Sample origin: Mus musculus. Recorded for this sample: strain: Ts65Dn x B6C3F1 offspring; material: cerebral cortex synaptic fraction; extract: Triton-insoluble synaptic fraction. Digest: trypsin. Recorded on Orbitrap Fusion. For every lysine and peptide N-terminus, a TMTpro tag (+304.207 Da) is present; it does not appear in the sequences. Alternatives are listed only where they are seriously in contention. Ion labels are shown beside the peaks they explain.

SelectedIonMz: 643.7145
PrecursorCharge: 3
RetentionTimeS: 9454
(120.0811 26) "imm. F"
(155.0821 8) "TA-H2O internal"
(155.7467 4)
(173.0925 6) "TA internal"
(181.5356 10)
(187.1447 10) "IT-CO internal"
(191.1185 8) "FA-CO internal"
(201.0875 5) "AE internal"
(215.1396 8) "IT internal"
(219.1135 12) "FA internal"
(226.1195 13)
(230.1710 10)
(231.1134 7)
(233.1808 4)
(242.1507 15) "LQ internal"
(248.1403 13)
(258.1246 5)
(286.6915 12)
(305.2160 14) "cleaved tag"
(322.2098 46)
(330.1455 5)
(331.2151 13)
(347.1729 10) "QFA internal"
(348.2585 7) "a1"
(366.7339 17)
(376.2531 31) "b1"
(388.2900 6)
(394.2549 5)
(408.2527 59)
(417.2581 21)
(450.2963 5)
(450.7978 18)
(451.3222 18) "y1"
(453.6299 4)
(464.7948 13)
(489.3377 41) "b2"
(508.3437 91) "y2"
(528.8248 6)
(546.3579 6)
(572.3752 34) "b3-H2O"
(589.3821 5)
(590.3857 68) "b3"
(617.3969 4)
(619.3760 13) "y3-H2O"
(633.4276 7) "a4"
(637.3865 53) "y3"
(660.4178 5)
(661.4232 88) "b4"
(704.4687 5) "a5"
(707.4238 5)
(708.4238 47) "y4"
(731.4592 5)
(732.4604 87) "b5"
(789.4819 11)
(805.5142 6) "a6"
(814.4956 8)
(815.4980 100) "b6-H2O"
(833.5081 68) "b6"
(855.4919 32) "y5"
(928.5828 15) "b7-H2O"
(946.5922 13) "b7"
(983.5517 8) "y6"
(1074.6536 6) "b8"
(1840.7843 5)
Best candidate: AITAATLQFAEGK, firm, 99%
PTMs: only the fixed ones
Elemental formula: C75[13C]14H147N17[15N]4O25
Calculated mass: 1928.1228 Da
Error: -0.6 ppm
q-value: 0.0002
From protein: Spectrin beta chain, erythrocytic (Sptb, P15508)
Species: Mus musculus
Measured neutral mass: 1928.122 Da